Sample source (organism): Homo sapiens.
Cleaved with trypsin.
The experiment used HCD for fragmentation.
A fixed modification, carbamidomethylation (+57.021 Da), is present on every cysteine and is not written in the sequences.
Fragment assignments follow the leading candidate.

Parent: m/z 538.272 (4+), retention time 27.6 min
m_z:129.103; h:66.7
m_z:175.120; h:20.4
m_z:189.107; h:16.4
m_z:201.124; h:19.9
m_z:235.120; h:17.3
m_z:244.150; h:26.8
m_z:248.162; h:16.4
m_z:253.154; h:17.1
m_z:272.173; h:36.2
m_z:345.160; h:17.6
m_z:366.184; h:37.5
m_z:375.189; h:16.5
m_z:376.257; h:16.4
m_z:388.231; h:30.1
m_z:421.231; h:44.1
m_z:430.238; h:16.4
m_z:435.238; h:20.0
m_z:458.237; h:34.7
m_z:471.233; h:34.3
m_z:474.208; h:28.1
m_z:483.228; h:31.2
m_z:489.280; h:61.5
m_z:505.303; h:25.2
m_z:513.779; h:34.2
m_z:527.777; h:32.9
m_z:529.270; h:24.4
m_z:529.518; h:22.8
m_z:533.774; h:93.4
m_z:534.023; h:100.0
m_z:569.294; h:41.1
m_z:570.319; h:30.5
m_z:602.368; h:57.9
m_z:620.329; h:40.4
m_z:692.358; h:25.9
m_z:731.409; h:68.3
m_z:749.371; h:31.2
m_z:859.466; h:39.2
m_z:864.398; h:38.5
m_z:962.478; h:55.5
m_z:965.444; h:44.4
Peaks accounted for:
129.10	y1-18
244.15	y4-18^2
248.16	y2
253.15	y4^2
366.18	y6-18^2
375.19	y6^2
376.26	y3
471.23	b8-18^2
483.23	y8^2
505.30	y4
527.78	b9-18^2
533.77	p-18^4
534.02	p-17^4
569.29	b5-18
620.33	y5
692.36	b12-18^2
749.37	y6
864.40	y7
965.44	y8
Candidate peptides:
  ETDKIKEDILTDEDEKTK (90%)
Modified residues: none | Elemental formula: C90H152N22O38 | Explained intensity: 51% | Bonds covered: 7 of 17 | Source protein: UDP-glucose:glycoprotein glucosyltransferase 2 (UGGT2, Q9NYU1) | Neutral mass: 2149.059 Da | Order not fixed by the main ion series: E1-L10, T17-K18